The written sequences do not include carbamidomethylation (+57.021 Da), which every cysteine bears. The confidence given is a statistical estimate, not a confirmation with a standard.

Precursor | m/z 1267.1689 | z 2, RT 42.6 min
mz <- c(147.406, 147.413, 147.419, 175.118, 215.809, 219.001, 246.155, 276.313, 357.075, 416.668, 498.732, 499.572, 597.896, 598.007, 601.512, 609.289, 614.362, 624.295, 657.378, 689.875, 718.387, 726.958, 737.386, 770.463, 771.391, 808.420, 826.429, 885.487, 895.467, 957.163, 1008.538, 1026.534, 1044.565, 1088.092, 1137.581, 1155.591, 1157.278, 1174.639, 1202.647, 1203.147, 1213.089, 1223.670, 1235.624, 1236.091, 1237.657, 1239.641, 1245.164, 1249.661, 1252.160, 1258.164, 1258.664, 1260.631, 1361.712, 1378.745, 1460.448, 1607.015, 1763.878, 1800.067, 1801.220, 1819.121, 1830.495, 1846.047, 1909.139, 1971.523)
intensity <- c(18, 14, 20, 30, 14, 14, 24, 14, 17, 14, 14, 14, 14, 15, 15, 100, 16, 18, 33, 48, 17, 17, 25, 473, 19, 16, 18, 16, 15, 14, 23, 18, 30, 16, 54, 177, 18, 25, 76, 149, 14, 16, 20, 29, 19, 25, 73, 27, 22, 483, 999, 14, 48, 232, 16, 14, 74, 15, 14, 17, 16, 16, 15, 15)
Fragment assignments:
- 175.118: y1 +R
- 246.155: y2 +A
- 657.378: y6
- 770.463: y7 +L
- 885.487: y8 +D
- 1378.745: y13
- 689.875: y13++
- 1044.565: y20++
- 1088.092: y21++ +S
- 1202.647: y24++ +GAT
- 826.429: b9
- 1026.534: b11 +SL
- 1155.591: b12 +E
- 1763.878: b18
- 1361.712: y13-NH3
- 624.295: b7-H2O
- 737.386: b8-H2O
- 808.420: b9-H2O
- 1008.538: b11-H2O
- 1137.581: b12-H2O
- 1258.164: precursor-H2O++
- 1258.664: precursor-NH3++
- 609.289: PPTPTD internal
- 1203.147: y24++ isotope
Interpretation: EGATSPVLASLEPPTPTDLPSARAR 0.90
PTMs: none
Elemental formula: C109H181N31O38
Monoisotopic mass: 2532.3184 Da
Mass error: +1.9 ppm
Matched intensity: 81%
Stretches of unproven order: G2-T4, P6-A9, S10-L11, P13-T17, P20-R23

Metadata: Experimental condition: run type: standard. Fragmentation: HCD. Origin: chemical peptide synthesis.